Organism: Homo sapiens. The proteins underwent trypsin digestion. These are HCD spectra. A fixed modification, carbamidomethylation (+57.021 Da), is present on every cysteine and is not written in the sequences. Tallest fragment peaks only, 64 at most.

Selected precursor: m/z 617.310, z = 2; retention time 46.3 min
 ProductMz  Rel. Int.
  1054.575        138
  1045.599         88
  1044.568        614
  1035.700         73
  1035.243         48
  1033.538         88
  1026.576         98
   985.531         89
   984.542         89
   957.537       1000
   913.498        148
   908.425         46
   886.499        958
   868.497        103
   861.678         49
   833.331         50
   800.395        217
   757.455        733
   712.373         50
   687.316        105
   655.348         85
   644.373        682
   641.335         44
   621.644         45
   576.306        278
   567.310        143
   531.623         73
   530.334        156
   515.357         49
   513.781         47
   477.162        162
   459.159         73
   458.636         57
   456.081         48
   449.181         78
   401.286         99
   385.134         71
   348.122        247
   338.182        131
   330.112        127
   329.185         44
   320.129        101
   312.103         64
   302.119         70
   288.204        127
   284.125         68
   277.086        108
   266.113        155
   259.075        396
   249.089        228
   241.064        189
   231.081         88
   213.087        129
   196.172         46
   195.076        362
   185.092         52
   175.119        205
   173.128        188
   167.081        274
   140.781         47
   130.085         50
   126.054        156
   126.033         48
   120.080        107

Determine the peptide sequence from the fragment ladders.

With m/z 617.310 and charge 2+, the precursor has a neutral mass of 1232.605 Da.

y series from the C-terminal end, starting value H2O + H+ (19.018):
y1 175.119: +156.101 = R
y2 288.204: +113.085 = L/I
y3 401.286: +113.082 = L/I
y4 530.334: +129.048 = E
y5 644.373: +114.039 = N
y6 757.455: +113.082 = L/I
y7 886.499: +129.044 = E
y8 957.537: +71.038 = A
y9 1044.568: +87.031 = S
Between the last y ion and the whole peptide (MH+): 189.04 = M(+15.99) with the terminal +42.01

Beginning at a proton (1.007), read the b ions from the N-terminus:
b2 277.086: +276.079 = a gap that may be E + M(+15.99) (this step gives no order)
b3 348.122: +71.036 = A
b4 477.162: +129.040 = E
b 833.331: +356.169 = residues not identified by this step
Gap between the last b ion and the whole peptide (MH+, less water): 382.27 = residues not identified by this step

Peptide: (+42.01)-M(+15.99)SAEINEIIR | calculated mass: 1232.607 Da. Note that the steps do not separate L from I.

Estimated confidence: 99%
Fragment ions: 175.119: y1 | 288.204: y2 | 401.286: y3 | 530.334: y4 | 644.373: y5 | 757.455: y6 | 886.499: y7 | 957.537: y8 | 1044.568: y9 | 277.086: b2 | 348.122: b3 | 477.162: b4 | 833.331: b7 | 868.497: y7-18 | 513.781: y9-18(2+) | 213.087: b2-64 | 259.075: b2-18 | 284.125: b3-64 | 330.112: b3-18 | 459.159: b4-18 | 249.089: a2 | 320.129: a3